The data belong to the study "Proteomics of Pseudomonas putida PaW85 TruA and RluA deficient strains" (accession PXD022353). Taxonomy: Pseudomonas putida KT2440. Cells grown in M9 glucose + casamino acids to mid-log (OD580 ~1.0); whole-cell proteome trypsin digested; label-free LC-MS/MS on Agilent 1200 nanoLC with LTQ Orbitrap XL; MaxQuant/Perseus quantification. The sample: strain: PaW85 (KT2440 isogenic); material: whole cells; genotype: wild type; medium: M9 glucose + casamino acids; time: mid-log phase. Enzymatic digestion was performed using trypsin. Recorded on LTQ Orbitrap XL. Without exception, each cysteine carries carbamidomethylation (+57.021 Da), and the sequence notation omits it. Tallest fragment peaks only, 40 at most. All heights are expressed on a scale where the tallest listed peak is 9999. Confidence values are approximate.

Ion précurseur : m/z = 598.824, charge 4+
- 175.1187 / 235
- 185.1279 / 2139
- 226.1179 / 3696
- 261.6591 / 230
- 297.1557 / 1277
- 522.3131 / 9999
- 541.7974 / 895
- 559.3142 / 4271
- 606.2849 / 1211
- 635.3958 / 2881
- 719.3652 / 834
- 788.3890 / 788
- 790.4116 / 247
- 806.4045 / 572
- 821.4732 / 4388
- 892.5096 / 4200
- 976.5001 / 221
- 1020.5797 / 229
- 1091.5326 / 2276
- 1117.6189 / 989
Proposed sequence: IAPEHLELSVADPQAWLPHIR
Est. probability: 90%
Modified residues: none | Formula: C110H170N30O30 | Intensity explained: 89% | From protein: Histidinol dehydrogenase (hisD, P59400) | Residues: 330-350 | Precursor neutral mass: 2391.267 Da | Order not fixed by the main ion series: I1-A2, P3-E7, L8-D12, P18-I20
Identified fragments:
mz,ion
175.12,y1
522.31,y4
261.66,y4^2
635.40,y5
821.47,y6
892.51,y7
1020.58,y8
1117.62,y9
559.31,y9^2
185.13,b2
790.41,b7
226.12,internal-PQ
297.16,internal-PQA
606.28,internal-PEHLE
719.37,internal-PEHLEL